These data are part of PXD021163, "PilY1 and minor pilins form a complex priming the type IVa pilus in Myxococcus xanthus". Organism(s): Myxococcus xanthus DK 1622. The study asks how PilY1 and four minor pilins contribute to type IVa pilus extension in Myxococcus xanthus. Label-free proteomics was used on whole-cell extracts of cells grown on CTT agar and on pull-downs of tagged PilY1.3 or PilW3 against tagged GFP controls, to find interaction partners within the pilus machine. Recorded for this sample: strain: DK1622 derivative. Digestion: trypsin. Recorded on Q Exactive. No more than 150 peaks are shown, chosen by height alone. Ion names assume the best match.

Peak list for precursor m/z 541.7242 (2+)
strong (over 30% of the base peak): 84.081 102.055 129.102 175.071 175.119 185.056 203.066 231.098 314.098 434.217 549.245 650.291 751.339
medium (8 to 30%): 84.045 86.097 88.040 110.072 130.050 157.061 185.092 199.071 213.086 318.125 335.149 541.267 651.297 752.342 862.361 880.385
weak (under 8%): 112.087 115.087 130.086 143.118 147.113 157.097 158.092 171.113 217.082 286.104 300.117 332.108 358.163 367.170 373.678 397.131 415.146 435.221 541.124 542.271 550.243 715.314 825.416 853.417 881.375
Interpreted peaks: 84.045 = immonium E-H2O, 88.040 = a1, 102.055 = immonium E, 112.087 = immonium R-NH3, 158.092 = y1-NH3, 175.071 = a2, 175.119 = y1, 185.056 = b2-H2O, 199.071 = internal SE-H2O, 203.066 = b2, 213.086 = internal ET-H2O, 217.082 = internal SE, 231.098 = internal ET, 314.098 = b3-H2O, 318.125 = y2-NH3, 332.108 = b3, 335.149 = y2, 367.170 = y6-H2O^2, 415.146 = b4-H2O, 434.217 = y3, 435.221 = y3 iso1, 549.245 = y4, 550.243 = y4 iso1, 650.291 = y5, 651.297 = y5 iso1, 751.339 = y6, 752.342 = y6 iso1, 880.385 = y7
Potential peptides:
1) DSETTDVC[Carbamidomethyl]R (99%)
Modifications: carbamidomethylation on C8; Calculated mass: 1081.4346 Da; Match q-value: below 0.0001; Protein: UDP-N-acetylglucosamine 1-carboxyvinyltransferase (murA, Q1D2Q7); Location: 67-75; Precursor neutral mass: 1081.434 Da